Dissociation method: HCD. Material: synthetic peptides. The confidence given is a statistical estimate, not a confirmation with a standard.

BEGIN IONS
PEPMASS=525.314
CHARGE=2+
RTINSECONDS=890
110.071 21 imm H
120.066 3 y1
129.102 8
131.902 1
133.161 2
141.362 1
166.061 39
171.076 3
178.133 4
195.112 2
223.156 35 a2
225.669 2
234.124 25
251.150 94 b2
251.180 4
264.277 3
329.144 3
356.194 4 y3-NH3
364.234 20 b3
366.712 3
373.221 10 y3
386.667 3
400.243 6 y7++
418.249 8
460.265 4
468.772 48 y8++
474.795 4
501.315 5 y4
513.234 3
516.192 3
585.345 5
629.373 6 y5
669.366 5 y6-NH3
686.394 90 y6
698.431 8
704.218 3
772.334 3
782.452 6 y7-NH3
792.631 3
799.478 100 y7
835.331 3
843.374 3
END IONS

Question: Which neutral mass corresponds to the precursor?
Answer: 1048.613 Da. Working: subtract the proton mass 1.00728 from the m/z, then multiply by 2.

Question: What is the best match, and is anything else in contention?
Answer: {"IHIGQKPRT": "99%"}

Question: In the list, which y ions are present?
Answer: y1, y3, y4, y5, y6, y7 and y8.

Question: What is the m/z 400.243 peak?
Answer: m/z 400.243 = y7++; the last 7 residues (IGQKPRT), charge 2+.

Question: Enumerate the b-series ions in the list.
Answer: b2 and b3.

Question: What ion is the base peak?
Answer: The signal at m/z 799.478 is annotated y7: the last 7 residues (IGQKPRT), charge 1+.